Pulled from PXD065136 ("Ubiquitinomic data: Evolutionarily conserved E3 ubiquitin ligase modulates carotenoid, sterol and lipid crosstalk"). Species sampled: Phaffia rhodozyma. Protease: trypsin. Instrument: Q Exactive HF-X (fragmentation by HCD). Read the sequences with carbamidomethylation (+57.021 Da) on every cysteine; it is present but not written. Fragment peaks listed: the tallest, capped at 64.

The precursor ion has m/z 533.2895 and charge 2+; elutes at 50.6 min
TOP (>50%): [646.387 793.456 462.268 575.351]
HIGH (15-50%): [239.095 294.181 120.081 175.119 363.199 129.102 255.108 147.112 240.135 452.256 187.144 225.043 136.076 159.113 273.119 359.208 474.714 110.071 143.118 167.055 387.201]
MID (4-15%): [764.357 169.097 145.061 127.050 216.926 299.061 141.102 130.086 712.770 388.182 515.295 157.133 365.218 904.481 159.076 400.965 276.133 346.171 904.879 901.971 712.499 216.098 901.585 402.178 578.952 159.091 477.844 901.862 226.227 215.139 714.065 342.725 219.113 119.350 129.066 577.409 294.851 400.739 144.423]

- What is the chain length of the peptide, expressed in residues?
  A total of 10 residues.

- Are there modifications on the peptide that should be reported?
  None to report.

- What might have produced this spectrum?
  GSQFAIVTSR (confidence 99%)

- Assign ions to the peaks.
    120.08 immonium F
  127.05 b2-18
  145.06 b2
  175.12 y1
  216.10 internal-SQ
  219.11 internal-FA
  255.11 b3-18
  273.12 b3
  276.13 internal-QF
  346.17 y3-17
  363.20 y3
  402.18 b4-18
  452.26 y8-18^2
  462.27 y4
  575.35 y5
  646.39 y6
  793.46 y7
  904.48 y8-17

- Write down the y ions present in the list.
  y1, y3, y4, y5, y6 and y7.

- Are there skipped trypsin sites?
  None present.